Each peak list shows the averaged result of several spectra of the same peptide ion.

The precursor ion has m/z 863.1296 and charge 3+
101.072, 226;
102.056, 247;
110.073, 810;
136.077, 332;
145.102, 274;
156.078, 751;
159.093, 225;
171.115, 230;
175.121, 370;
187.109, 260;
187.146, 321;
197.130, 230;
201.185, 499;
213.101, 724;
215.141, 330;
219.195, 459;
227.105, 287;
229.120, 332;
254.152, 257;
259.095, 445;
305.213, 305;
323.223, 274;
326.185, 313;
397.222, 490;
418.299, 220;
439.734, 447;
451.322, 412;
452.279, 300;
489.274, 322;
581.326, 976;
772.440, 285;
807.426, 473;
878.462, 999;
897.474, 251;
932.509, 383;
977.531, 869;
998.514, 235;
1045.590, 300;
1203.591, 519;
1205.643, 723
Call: (+304.21)-FEPEAVIDVATLTGAC(+57.02)VIALGH
Chance of being right: 99%
Molecular formula: C109[13C]7H187N28[15N]O35S | From protein: Cytosol aminopeptidase (pepA, P68767) | Position in protein: 369-390 | Taxon: Escherichia coli
Annotated peaks: 878.462 -> b(5) | 581.326 -> b(2) | 977.531 -> b(6) | 110.073 -> imm H | 156.078 -> y(1) | 213.101 -> y(2) | 1205.643 -> b(8) | 397.222 -> y(4) | 807.426 -> b(4) | 229.120 -> int ID | 215.141 -> int TL | 187.146 -> int TL-28 | 326.185 -> y(3) | 305.213 -> whole tag | 452.279 -> b(1) | 227.105 -> int EP | 897.474 -> y(9) | 102.056 -> imm E | 998.514 -> y(10) | 197.130 -> int TL-18 | 171.115 -> int AV

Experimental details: Species of origin: Escherichia coli. Acquired with HCD fragmentation.